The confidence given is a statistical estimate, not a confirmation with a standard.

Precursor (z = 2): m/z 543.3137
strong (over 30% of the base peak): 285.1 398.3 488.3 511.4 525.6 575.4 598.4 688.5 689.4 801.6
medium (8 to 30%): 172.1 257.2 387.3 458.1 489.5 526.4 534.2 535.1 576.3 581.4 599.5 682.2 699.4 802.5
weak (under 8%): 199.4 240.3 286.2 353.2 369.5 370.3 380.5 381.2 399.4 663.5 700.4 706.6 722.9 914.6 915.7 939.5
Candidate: GNIIISTPE(me)K [probable]
Formula: C48H84N12O16
Organism: Homo sapiens
Observed mass: 1084.613 Da
Annotation:
172.1 b2
257.2 a3
285.1 b3
381.2 b4-NH3
387.3 y3
398.3 b4
399.4 b4 13C
458.1 y8 2+
488.3 y4
489.5 y4 13C
511.4 b5
534.2 precursor-H2O 2+
575.4 y5
576.3 y5 13C
581.4 b6-NH3
598.4 b6
599.5 b6 13C
688.5 y6
689.4 y6 13C
699.4 b7
801.6 y7
802.5 y7 13C
914.6 y8
915.7 y8 13C
939.5 b9

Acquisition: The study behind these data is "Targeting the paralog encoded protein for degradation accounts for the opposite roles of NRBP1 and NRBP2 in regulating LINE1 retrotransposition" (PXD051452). Sample organism: Homo sapiens. Sample details: strain: MCF-7; material: cells; extract: immunoprecipitate, in-gel trypsin digest. The proteins underwent trypsin digestion. Expect fragment mass errors of up to 0.5 m/z.